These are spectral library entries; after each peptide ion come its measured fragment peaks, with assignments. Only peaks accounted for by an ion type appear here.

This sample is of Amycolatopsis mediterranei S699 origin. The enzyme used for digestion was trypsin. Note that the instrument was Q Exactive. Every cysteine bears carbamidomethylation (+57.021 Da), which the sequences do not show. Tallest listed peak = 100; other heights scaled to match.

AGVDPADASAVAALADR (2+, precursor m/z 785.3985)
(129.066; 6) <b2>
(141.102; 9) <int. PA-CO>
(169.097; 20) <int. PA>
(175.119; 35) <y1>
(215.103; 9) <int. VD>
(228.134; 25) <b3>
(258.145; 11) <int. SAV>
(272.125; 10) <int. GVD>
(284.125; 50) <int. DPA>
(343.161; 42) <b4>
(355.161; 24) <int. PADA>
(361.182; 21) <y3>
(399.149; 11) <int. DPAD>
(474.267; 11) <y4>
(511.249; 9) <b6>
(545.302; 25) <y5>
(614.316; 50) <y13^2>
(616.343; 56) <y6>
(697.304; 9) <b8>
(715.411; 46) <y7>
(873.478; 74) <y9>
(944.521; 52) <y10>
(1059.538; 61) <y11>
(1130.568; 30) <y12>
(1227.638; 100) <y13>
Confidence: 99%